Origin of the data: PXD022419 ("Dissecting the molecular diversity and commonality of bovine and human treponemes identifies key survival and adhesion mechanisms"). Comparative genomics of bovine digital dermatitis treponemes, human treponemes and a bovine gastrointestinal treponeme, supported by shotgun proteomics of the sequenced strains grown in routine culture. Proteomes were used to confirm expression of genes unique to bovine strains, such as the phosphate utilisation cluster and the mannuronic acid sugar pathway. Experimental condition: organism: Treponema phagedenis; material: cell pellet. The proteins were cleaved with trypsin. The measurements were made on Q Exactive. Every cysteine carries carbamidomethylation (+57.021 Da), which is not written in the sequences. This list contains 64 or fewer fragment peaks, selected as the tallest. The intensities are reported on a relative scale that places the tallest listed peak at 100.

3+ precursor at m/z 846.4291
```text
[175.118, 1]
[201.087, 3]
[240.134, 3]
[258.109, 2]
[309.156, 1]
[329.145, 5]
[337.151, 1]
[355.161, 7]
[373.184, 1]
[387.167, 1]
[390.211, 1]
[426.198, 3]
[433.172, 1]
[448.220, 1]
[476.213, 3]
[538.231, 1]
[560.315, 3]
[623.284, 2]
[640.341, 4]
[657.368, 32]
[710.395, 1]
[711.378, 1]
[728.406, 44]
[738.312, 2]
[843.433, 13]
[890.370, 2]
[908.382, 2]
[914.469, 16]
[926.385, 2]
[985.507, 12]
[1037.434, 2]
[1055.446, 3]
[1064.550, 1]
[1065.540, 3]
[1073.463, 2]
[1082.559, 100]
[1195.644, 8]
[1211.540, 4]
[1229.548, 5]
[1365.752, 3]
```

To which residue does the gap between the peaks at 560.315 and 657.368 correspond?
The interval measures 97.053 and matches proline (P), residue mass 97.053.

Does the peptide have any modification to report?
Negative.

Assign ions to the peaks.
175.118 y1 +R
390.211 y3 +NT
560.315 y5 +GI
657.368 y6 +P
728.406 y7 +A
843.433 y8 +D
914.469 y9 +A
985.507 y10 +A
1082.559 y11 +P
1195.644 y12 +L
1365.752 y14 +GI
201.087 b2 +AE
329.145 b3 +Q
476.213 b4 +F
623.284 b5 +F
738.312 b6 +D
926.385 b8 +ST
1073.463 b9 +F
1229.548 b11 +VG
373.184 y3-NH3
640.341 y6-NH3
710.395 y7-H2O
711.378 y7-NH3
1064.550 y11-H2O
1065.540 y11-NH3
908.382 b8-H2O
1055.446 b9-H2O
1211.540 b11-H2O
448.220 a4
240.134 int(PAA)
258.109 int(EQ)
355.161 int(PAAD)
426.198 int(PAADA)
538.231 int(QFFD)

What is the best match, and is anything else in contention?
AEQFFDSTFVGILPAADAPGINTR
Confidence: confident, 99%

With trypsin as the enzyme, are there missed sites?
It has none.

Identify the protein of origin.
Copper resistance protein NlpE (FUT82_04505, A0AAE6IS49, Treponema phagedenis), residues 35 to 58 (other genes whose proteins hold it: 1).